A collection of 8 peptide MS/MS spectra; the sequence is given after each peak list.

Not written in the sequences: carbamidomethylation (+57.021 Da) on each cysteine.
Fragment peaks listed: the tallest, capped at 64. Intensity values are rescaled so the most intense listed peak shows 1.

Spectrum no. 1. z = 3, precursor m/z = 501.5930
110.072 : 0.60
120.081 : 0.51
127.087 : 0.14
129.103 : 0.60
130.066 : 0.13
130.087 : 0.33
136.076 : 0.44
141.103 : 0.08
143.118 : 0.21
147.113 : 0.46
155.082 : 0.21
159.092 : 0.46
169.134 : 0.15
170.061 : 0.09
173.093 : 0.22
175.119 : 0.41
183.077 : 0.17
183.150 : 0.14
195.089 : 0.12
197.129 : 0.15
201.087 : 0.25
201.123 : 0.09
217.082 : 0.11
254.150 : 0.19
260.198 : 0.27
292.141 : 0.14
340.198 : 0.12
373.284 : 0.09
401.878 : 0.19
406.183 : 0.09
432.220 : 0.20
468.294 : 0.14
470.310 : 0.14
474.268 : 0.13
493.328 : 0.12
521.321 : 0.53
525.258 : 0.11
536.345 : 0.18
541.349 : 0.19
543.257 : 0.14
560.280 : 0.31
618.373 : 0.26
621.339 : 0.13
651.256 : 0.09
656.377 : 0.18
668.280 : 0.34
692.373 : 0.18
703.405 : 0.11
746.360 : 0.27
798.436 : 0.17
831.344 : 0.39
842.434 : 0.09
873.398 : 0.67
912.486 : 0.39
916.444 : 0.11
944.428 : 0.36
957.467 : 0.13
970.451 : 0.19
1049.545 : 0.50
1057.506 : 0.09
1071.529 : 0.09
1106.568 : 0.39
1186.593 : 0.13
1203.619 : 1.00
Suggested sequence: EAVPGHNFDYLLK
Estimated probability: 99%
Formula: C70H103N17O20 | Calculated monoisotopic mass: 1501.7565 Da | Bond coverage: 10 of 12 | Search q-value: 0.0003
Annotated peaks:
110.072 : 0.60 <imm(H)>
120.081 : 0.51 <imm(F)>
127.087 : 0.14 <none>
129.103 : 0.60 <y1-H2O>
130.066 : 0.13 <none>
130.087 : 0.33 <y1-NH3>
136.076 : 0.44 <imm(Y)>
141.103 : 0.08 <none>
143.118 : 0.21 <none>
147.113 : 0.46 <y1>
155.082 : 0.21 <none>
159.092 : 0.46 <none>
169.134 : 0.15 <none>
170.061 : 0.09 <none>
173.093 : 0.22 <a2>
175.119 : 0.41 <none>
183.077 : 0.17 <b2-H2O>
183.150 : 0.14 <none>
195.089 : 0.12 <none>
197.129 : 0.15 <none>
201.087 : 0.25 <b2>
201.123 : 0.09 <none>
217.082 : 0.11 <none>
254.150 : 0.19 <VPG internal>
260.198 : 0.27 <y2>
292.141 : 0.14 <PGH internal>
340.198 : 0.12 <none>
373.284 : 0.09 <y3>
401.878 : 0.19 <y10^3>
406.183 : 0.09 <PGHN internal>
432.220 : 0.20 <none>
468.294 : 0.14 <none>
470.310 : 0.14 <none>
474.268 : 0.13 <none>
493.328 : 0.12 <none>
521.321 : 0.53 <none>
525.258 : 0.11 <none>
536.345 : 0.18 <y4>
541.349 : 0.19 <none>
543.257 : 0.14 <none>
560.280 : 0.31 <none>
618.373 : 0.26 <none>
621.339 : 0.13 <none>
651.256 : 0.09 <none>
656.377 : 0.18 <none>
668.280 : 0.34 <PGHNFD internal>
692.373 : 0.18 <none>
703.405 : 0.11 <none>
746.360 : 0.27 <none>
798.436 : 0.17 <y6>
831.344 : 0.39 <none>
842.434 : 0.09 <none>
873.398 : 0.67 <none>
912.486 : 0.39 <y7>
916.444 : 0.11 <none>
944.428 : 0.36 <none>
957.467 : 0.13 <none>
970.451 : 0.19 <none>
1049.545 : 0.50 <y8>
1057.506 : 0.09 <none>
1071.529 : 0.09 <none>
1106.568 : 0.39 <y9>
1186.593 : 0.13 <y10-NH3>
1203.619 : 1.00 <y10>

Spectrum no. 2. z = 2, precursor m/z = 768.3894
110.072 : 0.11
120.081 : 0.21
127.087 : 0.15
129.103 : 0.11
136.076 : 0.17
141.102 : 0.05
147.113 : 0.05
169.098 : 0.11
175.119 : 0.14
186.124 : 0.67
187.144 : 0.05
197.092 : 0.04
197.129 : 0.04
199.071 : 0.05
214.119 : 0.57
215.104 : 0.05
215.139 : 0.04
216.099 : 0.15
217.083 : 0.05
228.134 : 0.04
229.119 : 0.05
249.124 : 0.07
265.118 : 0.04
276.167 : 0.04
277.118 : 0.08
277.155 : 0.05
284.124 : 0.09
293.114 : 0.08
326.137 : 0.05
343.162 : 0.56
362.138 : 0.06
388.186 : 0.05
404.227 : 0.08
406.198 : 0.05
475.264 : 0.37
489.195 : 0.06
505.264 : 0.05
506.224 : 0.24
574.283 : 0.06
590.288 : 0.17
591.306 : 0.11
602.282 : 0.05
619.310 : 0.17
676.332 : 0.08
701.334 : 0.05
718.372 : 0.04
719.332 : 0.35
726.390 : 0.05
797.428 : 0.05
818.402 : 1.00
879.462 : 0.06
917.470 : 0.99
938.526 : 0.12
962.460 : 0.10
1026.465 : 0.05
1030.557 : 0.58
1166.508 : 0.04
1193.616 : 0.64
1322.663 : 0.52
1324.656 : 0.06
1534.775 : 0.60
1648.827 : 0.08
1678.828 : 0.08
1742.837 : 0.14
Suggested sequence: NVEYLVVEDAGATR
Estimated probability: 99%
Formula: C66H106N18O24 | Calculated monoisotopic mass: 1534.7627 Da | Bond coverage: 11 of 13 | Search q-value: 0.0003
Annotated peaks:
110.072 : 0.11 <none>
120.081 : 0.21 <none>
127.087 : 0.15 <none>
129.103 : 0.11 <none>
136.076 : 0.17 <imm(Y)>
141.102 : 0.05 <none>
147.113 : 0.05 <none>
169.098 : 0.11 <none>
175.119 : 0.14 <y1>
186.124 : 0.67 <a2>
187.144 : 0.05 <none>
197.092 : 0.04 <b2-NH3>
197.129 : 0.04 <none>
199.071 : 0.05 <none>
214.119 : 0.57 <b2>
215.104 : 0.05 <none>
215.139 : 0.04 <none>
216.099 : 0.15 <none>
217.083 : 0.05 <none>
228.134 : 0.04 <none>
229.119 : 0.05 <VE internal>
249.124 : 0.07 <none>
265.118 : 0.04 <EY-CO internal>
276.167 : 0.04 <y2>
277.118 : 0.08 <none>
277.155 : 0.05 <YL internal>
284.124 : 0.09 <none>
293.114 : 0.08 <EY internal>
326.137 : 0.05 <b3-NH3>
343.162 : 0.56 <b3>
362.138 : 0.06 <none>
388.186 : 0.05 <EYL-H2O internal>
404.227 : 0.08 <y4>
406.198 : 0.05 <EYL internal>
475.264 : 0.37 <y5>
489.195 : 0.06 <b4-NH3>
505.264 : 0.05 <VEYL internal>
506.224 : 0.24 <b4>
574.283 : 0.06 <none>
590.288 : 0.17 <y6>
591.306 : 0.11 <none>
602.282 : 0.05 <b5-NH3>
619.310 : 0.17 <b5>
676.332 : 0.08 <none>
701.334 : 0.05 <none>
718.372 : 0.04 <b6>
719.332 : 0.35 <y7>
726.390 : 0.05 <none>
797.428 : 0.05 <none>
818.402 : 1.00 <y8>
879.462 : 0.06 <none>
917.470 : 0.99 <y9>
938.526 : 0.12 <none>
962.460 : 0.10 <none>
1026.465 : 0.05 <none>
1030.557 : 0.58 <y10>
1166.508 : 0.04 <none>
1193.616 : 0.64 <y11>
1322.663 : 0.52 <y12>
1324.656 : 0.06 <none>
1534.775 : 0.60 <none>
1648.827 : 0.08 <none>
1678.828 : 0.08 <none>
1742.837 : 0.14 <none>

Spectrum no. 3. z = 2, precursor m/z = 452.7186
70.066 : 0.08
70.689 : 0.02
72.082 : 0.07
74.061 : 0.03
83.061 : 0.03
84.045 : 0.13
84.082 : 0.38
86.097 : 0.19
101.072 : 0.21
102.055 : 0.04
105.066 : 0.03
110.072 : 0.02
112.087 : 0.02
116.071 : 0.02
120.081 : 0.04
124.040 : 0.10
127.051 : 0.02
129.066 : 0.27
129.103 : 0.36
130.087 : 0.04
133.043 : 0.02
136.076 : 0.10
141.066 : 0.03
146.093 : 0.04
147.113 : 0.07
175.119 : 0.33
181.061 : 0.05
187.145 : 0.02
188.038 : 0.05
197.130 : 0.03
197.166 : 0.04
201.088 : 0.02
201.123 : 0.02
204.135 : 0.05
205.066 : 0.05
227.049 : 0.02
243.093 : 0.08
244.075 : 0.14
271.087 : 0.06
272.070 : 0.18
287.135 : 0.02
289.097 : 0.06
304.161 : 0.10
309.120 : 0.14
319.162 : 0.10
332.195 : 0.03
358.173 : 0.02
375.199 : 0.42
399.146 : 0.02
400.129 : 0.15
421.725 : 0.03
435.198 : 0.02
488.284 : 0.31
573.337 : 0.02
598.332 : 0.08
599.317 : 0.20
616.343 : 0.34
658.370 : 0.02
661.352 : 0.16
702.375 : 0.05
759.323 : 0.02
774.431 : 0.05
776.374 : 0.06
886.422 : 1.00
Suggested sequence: QCQLAER
Estimated probability: 99%
Formula: C35H61N13O13S | Calculated monoisotopic mass: 903.4233 Da | Bond coverage: 6 of 6 | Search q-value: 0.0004
Annotated peaks:
70.066 : 0.08 <none>
70.689 : 0.02 <none>
72.082 : 0.07 <none>
74.061 : 0.03 <none>
83.061 : 0.03 <none>
84.045 : 0.13 <imm(E-H2O)>
84.082 : 0.38 <none>
86.097 : 0.19 <imm(L/I)>
101.072 : 0.21 <a1>
102.055 : 0.04 <imm(E)>
105.066 : 0.03 <none>
110.072 : 0.02 <none>
112.087 : 0.02 <imm(R-NH3)>
116.071 : 0.02 <none>
120.081 : 0.04 <none>
124.040 : 0.10 <none>
127.051 : 0.02 <none>
129.066 : 0.27 <none>
129.103 : 0.36 <none>
130.087 : 0.04 <none>
133.043 : 0.02 <imm(C(cam))>
136.076 : 0.10 <none>
141.066 : 0.03 <none>
146.093 : 0.04 <none>
147.113 : 0.07 <none>
175.119 : 0.33 <y1>
181.061 : 0.05 <none>
187.145 : 0.02 <none>
188.038 : 0.05 <none>
197.130 : 0.03 <none>
197.166 : 0.04 <none>
201.088 : 0.02 <none>
201.123 : 0.02 <none>
204.135 : 0.05 <none>
205.066 : 0.05 <none>
227.049 : 0.02 <none>
243.093 : 0.08 <none>
244.075 : 0.14 <none>
271.087 : 0.06 <b2-H2O>
272.070 : 0.18 <b2-NH3>
287.135 : 0.02 <y2-NH3>
289.097 : 0.06 <b2>
304.161 : 0.10 <y2>
309.120 : 0.14 <none>
319.162 : 0.10 <none>
332.195 : 0.03 <none>
358.173 : 0.02 <y3-NH3>
375.199 : 0.42 <y3>
399.146 : 0.02 <b3-H2O>
400.129 : 0.15 <b3-NH3>
421.725 : 0.03 <none>
435.198 : 0.02 <none>
488.284 : 0.31 <y4>
573.337 : 0.02 <none>
598.332 : 0.08 <y5-H2O>
599.317 : 0.20 <y5-NH3>
616.343 : 0.34 <y5>
658.370 : 0.02 <none>
661.352 : 0.16 <none>
702.375 : 0.05 <none>
759.323 : 0.02 <none>
774.431 : 0.05 <none>
776.374 : 0.06 <y6>
886.422 : 1.00 <none>

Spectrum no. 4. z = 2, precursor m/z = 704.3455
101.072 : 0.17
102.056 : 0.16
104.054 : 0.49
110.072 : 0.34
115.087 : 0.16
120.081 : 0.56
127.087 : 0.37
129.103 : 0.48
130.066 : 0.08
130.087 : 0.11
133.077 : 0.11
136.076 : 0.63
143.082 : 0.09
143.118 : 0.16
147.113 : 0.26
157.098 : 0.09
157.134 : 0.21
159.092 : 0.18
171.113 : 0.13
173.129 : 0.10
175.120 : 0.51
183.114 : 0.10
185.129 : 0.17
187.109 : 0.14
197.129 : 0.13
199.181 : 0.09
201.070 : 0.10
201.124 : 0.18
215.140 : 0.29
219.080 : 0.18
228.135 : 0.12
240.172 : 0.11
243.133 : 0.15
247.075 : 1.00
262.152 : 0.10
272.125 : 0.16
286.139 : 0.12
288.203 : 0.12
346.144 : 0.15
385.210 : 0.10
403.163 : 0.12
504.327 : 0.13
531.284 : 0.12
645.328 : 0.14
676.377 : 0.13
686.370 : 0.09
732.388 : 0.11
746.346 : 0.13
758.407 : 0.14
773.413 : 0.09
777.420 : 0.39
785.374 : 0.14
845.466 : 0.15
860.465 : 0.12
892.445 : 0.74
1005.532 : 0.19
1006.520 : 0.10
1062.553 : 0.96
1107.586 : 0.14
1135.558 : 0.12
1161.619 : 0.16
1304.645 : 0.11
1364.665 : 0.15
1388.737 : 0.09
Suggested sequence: MDVGLDTGDMLLK
Estimated probability: 99%
Formula: C59H102N14O21S2 | Calculated monoisotopic mass: 1406.6785 Da | Bond coverage: 8 of 12 | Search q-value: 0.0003
Annotated peaks:
101.072 : 0.17 <none>
102.056 : 0.16 <none>
104.054 : 0.49 <imm(M)>
110.072 : 0.34 <none>
115.087 : 0.16 <none>
120.081 : 0.56 <none>
127.087 : 0.37 <none>
129.103 : 0.48 <y1-H2O>
130.066 : 0.08 <none>
130.087 : 0.11 <y1-NH3>
133.077 : 0.11 <none>
136.076 : 0.63 <none>
143.082 : 0.09 <none>
143.118 : 0.16 <none>
147.113 : 0.26 <y1>
157.098 : 0.09 <none>
157.134 : 0.21 <none>
159.092 : 0.18 <none>
171.113 : 0.13 <none>
173.129 : 0.10 <none>
175.120 : 0.51 <none>
183.114 : 0.10 <none>
185.129 : 0.17 <none>
187.109 : 0.14 <none>
197.129 : 0.13 <none>
199.181 : 0.09 <none>
201.070 : 0.10 <none>
201.124 : 0.18 <none>
215.140 : 0.29 <none>
219.080 : 0.18 <a2>
228.135 : 0.12 <none>
240.172 : 0.11 <none>
243.133 : 0.15 <none>
247.075 : 1.00 <b2>
262.152 : 0.10 <none>
272.125 : 0.16 <DVG internal>
286.139 : 0.12 <GLD internal>
288.203 : 0.12 <none>
346.144 : 0.15 <b3>
385.210 : 0.10 <DVGL internal>
403.163 : 0.12 <b4>
504.327 : 0.13 <y4>
531.284 : 0.12 <none>
645.328 : 0.14 <none>
676.377 : 0.13 <y6>
686.370 : 0.09 <none>
732.388 : 0.11 <none>
746.346 : 0.13 <none>
758.407 : 0.14 <none>
773.413 : 0.09 <none>
777.420 : 0.39 <y7>
785.374 : 0.14 <none>
845.466 : 0.15 <none>
860.465 : 0.12 <none>
892.445 : 0.74 <y8>
1005.532 : 0.19 <y9>
1006.520 : 0.10 <none>
1062.553 : 0.96 <y10>
1107.586 : 0.14 <none>
1135.558 : 0.12 <none>
1161.619 : 0.16 <y11>
1304.645 : 0.11 <none>
1364.665 : 0.15 <none>
1388.737 : 0.09 <none>

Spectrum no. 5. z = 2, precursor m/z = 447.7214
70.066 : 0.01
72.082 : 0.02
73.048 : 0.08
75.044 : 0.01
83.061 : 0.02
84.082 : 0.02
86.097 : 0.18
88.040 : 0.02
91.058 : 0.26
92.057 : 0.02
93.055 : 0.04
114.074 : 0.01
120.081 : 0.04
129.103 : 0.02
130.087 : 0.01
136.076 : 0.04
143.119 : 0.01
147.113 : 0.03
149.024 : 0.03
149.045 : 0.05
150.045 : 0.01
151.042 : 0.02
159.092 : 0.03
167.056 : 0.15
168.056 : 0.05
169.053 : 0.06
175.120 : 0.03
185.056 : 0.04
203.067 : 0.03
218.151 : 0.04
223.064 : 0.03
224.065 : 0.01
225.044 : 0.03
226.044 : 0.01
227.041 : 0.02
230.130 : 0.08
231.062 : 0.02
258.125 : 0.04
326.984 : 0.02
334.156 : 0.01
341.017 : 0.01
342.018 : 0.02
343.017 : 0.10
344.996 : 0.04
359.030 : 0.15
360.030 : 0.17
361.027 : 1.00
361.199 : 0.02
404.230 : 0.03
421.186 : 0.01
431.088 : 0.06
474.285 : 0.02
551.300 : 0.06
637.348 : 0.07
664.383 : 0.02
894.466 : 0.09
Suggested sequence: DDIFWAK
Estimated probability: 90%
Formula: C43H59N9O12 | Calculated monoisotopic mass: 893.4283 Da | Bond coverage: 5 of 6 | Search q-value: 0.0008
Annotated peaks:
70.066 : 0.01 <none>
72.082 : 0.02 <none>
73.048 : 0.08 <none>
75.044 : 0.01 <none>
83.061 : 0.02 <none>
84.082 : 0.02 <imm(K-NH3)>
86.097 : 0.18 <imm(L/I)>
88.040 : 0.02 <a1>
91.058 : 0.26 <none>
92.057 : 0.02 <none>
93.055 : 0.04 <none>
114.074 : 0.01 <none>
120.081 : 0.04 <imm(F)>
129.103 : 0.02 <y1-H2O>
130.087 : 0.01 <y1-NH3>
136.076 : 0.04 <none>
143.119 : 0.01 <none>
147.113 : 0.03 <y1>
149.024 : 0.03 <none>
149.045 : 0.05 <none>
150.045 : 0.01 <none>
151.042 : 0.02 <none>
159.092 : 0.03 <imm(W)>
167.056 : 0.15 <none>
168.056 : 0.05 <none>
169.053 : 0.06 <none>
175.120 : 0.03 <none>
185.056 : 0.04 <none>
203.067 : 0.03 <a2>
218.151 : 0.04 <y2>
223.064 : 0.03 <none>
224.065 : 0.01 <none>
225.044 : 0.03 <none>
226.044 : 0.01 <none>
227.041 : 0.02 <none>
230.130 : 0.08 <none>
231.062 : 0.02 <b2>
258.125 : 0.04 <none>
326.984 : 0.02 <none>
334.156 : 0.01 <none>
341.017 : 0.01 <none>
342.018 : 0.02 <none>
343.017 : 0.10 <none>
344.996 : 0.04 <none>
359.030 : 0.15 <none>
360.030 : 0.17 <none>
361.027 : 1.00 <none>
361.199 : 0.02 <none>
404.230 : 0.03 <y3>
421.186 : 0.01 <none>
431.088 : 0.06 <none>
474.285 : 0.02 <none>
551.300 : 0.06 <y4>
637.348 : 0.07 <none>
664.383 : 0.02 <y5>
894.466 : 0.09 <none>

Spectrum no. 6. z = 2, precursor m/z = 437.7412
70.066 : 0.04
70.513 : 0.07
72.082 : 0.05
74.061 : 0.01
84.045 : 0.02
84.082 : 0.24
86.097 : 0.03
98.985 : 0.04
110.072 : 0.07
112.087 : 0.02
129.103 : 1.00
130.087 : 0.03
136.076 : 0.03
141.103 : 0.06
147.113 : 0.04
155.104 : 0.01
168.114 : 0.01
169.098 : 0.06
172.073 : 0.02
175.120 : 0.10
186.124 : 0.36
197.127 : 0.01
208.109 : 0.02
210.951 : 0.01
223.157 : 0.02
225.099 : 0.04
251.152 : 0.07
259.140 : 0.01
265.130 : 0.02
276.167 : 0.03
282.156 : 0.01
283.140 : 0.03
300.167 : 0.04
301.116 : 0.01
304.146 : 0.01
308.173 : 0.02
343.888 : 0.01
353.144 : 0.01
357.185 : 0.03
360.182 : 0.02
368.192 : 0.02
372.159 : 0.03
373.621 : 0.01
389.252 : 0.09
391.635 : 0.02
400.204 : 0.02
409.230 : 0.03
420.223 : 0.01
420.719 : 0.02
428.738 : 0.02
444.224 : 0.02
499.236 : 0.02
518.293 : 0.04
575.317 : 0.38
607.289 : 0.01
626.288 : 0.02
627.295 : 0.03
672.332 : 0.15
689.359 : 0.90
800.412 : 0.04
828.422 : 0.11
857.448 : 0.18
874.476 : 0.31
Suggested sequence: GKNGELTR
Estimated probability: 99%
Formula: C35H63N13O13 | Calculated monoisotopic mass: 873.4668 Da | Bond coverage: 7 of 7 | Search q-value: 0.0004
Annotated peaks:
70.066 : 0.04 <none>
70.513 : 0.07 <none>
72.082 : 0.05 <none>
74.061 : 0.01 <imm(T)>
84.045 : 0.02 <imm(E-H2O)>
84.082 : 0.24 <imm(K-NH3)>
86.097 : 0.03 <imm(L/I)>
98.985 : 0.04 <none>
110.072 : 0.07 <none>
112.087 : 0.02 <imm(R-NH3)>
129.103 : 1.00 <none>
130.087 : 0.03 <none>
136.076 : 0.03 <none>
141.103 : 0.06 <none>
147.113 : 0.04 <none>
155.104 : 0.01 <none>
168.114 : 0.01 <b2-H2O>
169.098 : 0.06 <b2-NH3>
172.073 : 0.02 <NG internal>
175.120 : 0.10 <y1>
186.124 : 0.36 <b2>
197.127 : 0.01 <none>
208.109 : 0.02 <none>
210.951 : 0.01 <none>
223.157 : 0.02 <none>
225.099 : 0.04 <none>
251.152 : 0.07 <none>
259.140 : 0.01 <y2-NH3>
265.130 : 0.02 <none>
276.167 : 0.03 <y2>
282.156 : 0.01 <b3-H2O>
283.140 : 0.03 <b3-NH3>
300.167 : 0.04 <b3>
301.116 : 0.01 <NGE internal>
304.146 : 0.01 <none>
308.173 : 0.02 <none>
343.888 : 0.01 <none>
353.144 : 0.01 <none>
357.185 : 0.03 <b4>
360.182 : 0.02 <none>
368.192 : 0.02 <none>
372.159 : 0.03 <none>
373.621 : 0.01 <none>
389.252 : 0.09 <y3>
391.635 : 0.02 <none>
400.204 : 0.02 <none>
409.230 : 0.03 <y7^2>
420.223 : 0.01 <none>
420.719 : 0.02 <none>
428.738 : 0.02 <prec-H2O^2>
444.224 : 0.02 <none>
499.236 : 0.02 <none>
518.293 : 0.04 <y4>
575.317 : 0.38 <y5>
607.289 : 0.01 <none>
626.288 : 0.02 <none>
627.295 : 0.03 <none>
672.332 : 0.15 <y6-NH3>
689.359 : 0.90 <y6>
800.412 : 0.04 <none>
828.422 : 0.11 <none>
857.448 : 0.18 <none>
874.476 : 0.31 <prec>

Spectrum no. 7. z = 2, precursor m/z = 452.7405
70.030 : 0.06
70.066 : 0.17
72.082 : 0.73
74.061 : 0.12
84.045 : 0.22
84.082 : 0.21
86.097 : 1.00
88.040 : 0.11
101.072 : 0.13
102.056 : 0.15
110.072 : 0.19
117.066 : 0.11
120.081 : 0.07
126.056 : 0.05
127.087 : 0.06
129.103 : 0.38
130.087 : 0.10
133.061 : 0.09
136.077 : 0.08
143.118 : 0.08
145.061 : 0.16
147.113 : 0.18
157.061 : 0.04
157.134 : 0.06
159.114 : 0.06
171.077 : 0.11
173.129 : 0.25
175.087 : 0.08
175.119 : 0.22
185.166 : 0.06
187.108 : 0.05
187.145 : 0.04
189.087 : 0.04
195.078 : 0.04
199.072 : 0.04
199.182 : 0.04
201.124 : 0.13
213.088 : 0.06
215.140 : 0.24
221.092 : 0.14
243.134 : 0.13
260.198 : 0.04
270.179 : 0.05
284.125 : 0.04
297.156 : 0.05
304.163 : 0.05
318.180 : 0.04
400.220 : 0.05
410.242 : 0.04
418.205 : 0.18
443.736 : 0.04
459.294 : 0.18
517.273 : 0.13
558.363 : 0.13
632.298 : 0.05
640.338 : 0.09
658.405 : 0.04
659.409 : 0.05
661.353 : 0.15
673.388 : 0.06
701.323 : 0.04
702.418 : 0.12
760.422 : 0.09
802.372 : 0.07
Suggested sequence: SGSDVGAAIK
Estimated probability: 99%
Formula: C37H65N11O15 | Calculated monoisotopic mass: 903.4662 Da | Bond coverage: 6 of 9 | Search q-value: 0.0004
Annotated peaks:
70.030 : 0.06 <none>
70.066 : 0.17 <none>
72.082 : 0.73 <imm(V)>
74.061 : 0.12 <none>
84.045 : 0.22 <none>
84.082 : 0.21 <imm(K-NH3)>
86.097 : 1.00 <imm(L/I)>
88.040 : 0.11 <imm(D)>
101.072 : 0.13 <none>
102.056 : 0.15 <none>
110.072 : 0.19 <none>
117.066 : 0.11 <a2>
120.081 : 0.07 <none>
126.056 : 0.05 <none>
127.087 : 0.06 <none>
129.103 : 0.38 <y1-H2O>
130.087 : 0.10 <y1-NH3>
133.061 : 0.09 <none>
136.077 : 0.08 <none>
143.118 : 0.08 <none>
145.061 : 0.16 <b2>
147.113 : 0.18 <y1>
157.061 : 0.04 <none>
157.134 : 0.06 <none>
159.114 : 0.06 <none>
171.077 : 0.11 <none>
173.129 : 0.25 <none>
175.087 : 0.08 <none>
175.119 : 0.22 <none>
185.166 : 0.06 <none>
187.108 : 0.05 <none>
187.145 : 0.04 <none>
189.087 : 0.04 <none>
195.078 : 0.04 <none>
199.072 : 0.04 <none>
199.182 : 0.04 <none>
201.124 : 0.13 <none>
213.088 : 0.06 <none>
215.140 : 0.24 <none>
221.092 : 0.14 <none>
243.134 : 0.13 <none>
260.198 : 0.04 <y2>
270.179 : 0.05 <none>
284.125 : 0.04 <none>
297.156 : 0.05 <none>
304.163 : 0.05 <none>
318.180 : 0.04 <none>
400.220 : 0.05 <y9-H2O^2>
410.242 : 0.04 <none>
418.205 : 0.18 <none>
443.736 : 0.04 <prec-H2O^2>
459.294 : 0.18 <y5>
517.273 : 0.13 <none>
558.363 : 0.13 <y6>
632.298 : 0.05 <none>
640.338 : 0.09 <none>
658.405 : 0.04 <none>
659.409 : 0.05 <none>
661.353 : 0.15 <none>
673.388 : 0.06 <y7>
701.323 : 0.04 <none>
702.418 : 0.12 <none>
760.422 : 0.09 <y8>
802.372 : 0.07 <none>

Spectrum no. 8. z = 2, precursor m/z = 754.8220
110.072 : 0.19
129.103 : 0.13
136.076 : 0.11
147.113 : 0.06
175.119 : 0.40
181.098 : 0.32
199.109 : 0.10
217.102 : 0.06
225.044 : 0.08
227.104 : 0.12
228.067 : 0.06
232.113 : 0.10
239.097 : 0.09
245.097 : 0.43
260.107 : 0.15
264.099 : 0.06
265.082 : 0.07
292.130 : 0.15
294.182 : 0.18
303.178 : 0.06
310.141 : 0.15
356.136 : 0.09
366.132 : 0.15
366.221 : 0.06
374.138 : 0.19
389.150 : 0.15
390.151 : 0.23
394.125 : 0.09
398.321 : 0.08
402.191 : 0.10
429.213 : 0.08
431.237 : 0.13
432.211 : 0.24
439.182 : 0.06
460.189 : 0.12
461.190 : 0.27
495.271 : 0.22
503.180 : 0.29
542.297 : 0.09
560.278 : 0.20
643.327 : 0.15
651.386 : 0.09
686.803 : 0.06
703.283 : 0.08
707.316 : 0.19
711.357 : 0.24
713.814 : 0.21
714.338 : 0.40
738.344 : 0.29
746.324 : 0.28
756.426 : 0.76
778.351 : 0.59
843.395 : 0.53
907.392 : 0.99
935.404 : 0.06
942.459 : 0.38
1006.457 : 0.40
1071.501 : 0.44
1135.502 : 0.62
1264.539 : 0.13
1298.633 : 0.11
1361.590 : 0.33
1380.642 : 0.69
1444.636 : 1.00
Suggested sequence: M[Oxidation]PEEVEAM[Oxidation]EQQR
Estimated probability: 99%
Formula: C59H97N17O25S2 | Calculated monoisotopic mass: 1507.6283 Da | Bond coverage: 11 of 11 | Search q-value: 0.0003
Annotated peaks:
110.072 : 0.19 <none>
129.103 : 0.13 <none>
136.076 : 0.11 <none>
147.113 : 0.06 <none>
175.119 : 0.40 <y1>
181.098 : 0.32 <b2-CH4SO>
199.109 : 0.10 <none>
217.102 : 0.06 <a2>
225.044 : 0.08 <none>
227.104 : 0.12 <none>
228.067 : 0.06 <none>
232.113 : 0.10 <none>
239.097 : 0.09 <none>
245.097 : 0.43 <b2>
260.107 : 0.15 <none>
264.099 : 0.06 <none>
265.082 : 0.07 <none>
292.130 : 0.15 <none>
294.182 : 0.18 <none>
303.178 : 0.06 <y2>
310.141 : 0.15 <b3-CH4SO>
356.136 : 0.09 <none>
366.132 : 0.15 <none>
366.221 : 0.06 <none>
374.138 : 0.19 <b3>
389.150 : 0.15 <none>
390.151 : 0.23 <none>
394.125 : 0.09 <none>
398.321 : 0.08 <none>
402.191 : 0.10 <none>
429.213 : 0.08 <none>
431.237 : 0.13 <y3>
432.211 : 0.24 <none>
439.182 : 0.06 <b4-CH4SO>
460.189 : 0.12 <none>
461.190 : 0.27 <none>
495.271 : 0.22 <none>
503.180 : 0.29 <b4>
542.297 : 0.09 <none>
560.278 : 0.20 <y4>
643.327 : 0.15 <none>
651.386 : 0.09 <none>
686.803 : 0.06 <none>
703.283 : 0.08 <none>
707.316 : 0.19 <y5>
711.357 : 0.24 <none>
713.814 : 0.21 <none>
714.338 : 0.40 <none>
738.344 : 0.29 <none>
746.324 : 0.28 <none>
756.426 : 0.76 <none>
778.351 : 0.59 <y6>
843.395 : 0.53 <y7-CH4SO>
907.392 : 0.99 <y7>
935.404 : 0.06 <none>
942.459 : 0.38 <y8-CH4SO>
1006.457 : 0.40 <y8>
1071.501 : 0.44 <y9-CH4SO>
1135.502 : 0.62 <y9>
1264.539 : 0.13 <y10>
1298.633 : 0.11 <none>
1361.590 : 0.33 <y11>
1380.642 : 0.69 <none>
1444.636 : 1.00 <none>

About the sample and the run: The analysed material came from Enterobacter cloacae. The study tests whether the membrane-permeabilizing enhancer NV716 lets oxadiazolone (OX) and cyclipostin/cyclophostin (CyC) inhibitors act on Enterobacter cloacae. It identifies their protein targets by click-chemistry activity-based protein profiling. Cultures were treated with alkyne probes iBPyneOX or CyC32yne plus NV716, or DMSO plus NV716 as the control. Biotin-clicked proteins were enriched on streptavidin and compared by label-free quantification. Proteins were proteolysed with trypsin. Acquired on Q Exactive Plus. Charge deconvolution was applied to those fragments whose charge was readable.